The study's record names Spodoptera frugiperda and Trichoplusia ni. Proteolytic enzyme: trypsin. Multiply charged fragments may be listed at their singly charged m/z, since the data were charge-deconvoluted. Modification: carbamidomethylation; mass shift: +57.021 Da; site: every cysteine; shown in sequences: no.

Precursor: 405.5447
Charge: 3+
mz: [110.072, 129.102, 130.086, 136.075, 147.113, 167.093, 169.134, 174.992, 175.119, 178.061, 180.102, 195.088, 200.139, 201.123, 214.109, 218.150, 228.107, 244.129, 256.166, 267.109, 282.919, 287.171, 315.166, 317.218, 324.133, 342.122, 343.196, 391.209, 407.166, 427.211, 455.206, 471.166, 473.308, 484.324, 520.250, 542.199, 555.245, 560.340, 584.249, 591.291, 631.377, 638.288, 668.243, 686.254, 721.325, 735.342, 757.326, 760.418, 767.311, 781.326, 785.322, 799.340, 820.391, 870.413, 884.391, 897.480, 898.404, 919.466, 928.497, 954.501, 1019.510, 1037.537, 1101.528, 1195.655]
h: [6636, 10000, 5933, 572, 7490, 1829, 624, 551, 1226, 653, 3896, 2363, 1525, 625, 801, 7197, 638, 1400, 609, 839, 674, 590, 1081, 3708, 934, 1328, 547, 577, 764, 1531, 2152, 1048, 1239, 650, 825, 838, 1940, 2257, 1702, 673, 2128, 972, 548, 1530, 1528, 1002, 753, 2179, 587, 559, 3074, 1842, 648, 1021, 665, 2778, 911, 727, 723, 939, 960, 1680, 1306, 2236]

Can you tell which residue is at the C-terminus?
Lysine (K).

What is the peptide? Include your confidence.
IM(+15.99)GHEASGVVAK
Reliability: very strong

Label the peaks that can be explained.
129.102 y1-H2O; 147.113 y1; 218.150 y2; 110.072 immonium H; 130.086 y1-NH3; 317.218 y3; 897.480 y9; 195.088 internal-GH; 560.340 y6; 760.418 y8; 455.206 b4; 631.377 y7; 799.340 b8; 167.093 internal-GH-CO; 584.249 b5; 1037.537 y11-CH4SO; 427.211 a4; 200.139 y2-H2O; 244.129 internal-SGV; 342.122 internal-M(+15.99)GH; 1101.528 y11; 473.308 y5; 315.166 internal-ASGV; 471.166 internal-M(+15.99)GHE; 870.413 a9; 735.342 b8-CH4SO; 954.501 y10; 898.404 b9; 267.109 internal-HE; 520.250 b5-CH4SO; 591.291 b6-CH4SO; 228.107 b4++; 201.123 y2-NH3; 256.166 internal-GVV; 391.209 b4-CH4SO; 781.326 b8-H2O; 343.196 internal-SGVV

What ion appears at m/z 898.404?
The signal at m/z 898.404 is annotated b9: the first 9 residues (IMGHEASGV), charge 1+.

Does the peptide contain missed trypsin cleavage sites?
Missed cleavages: none.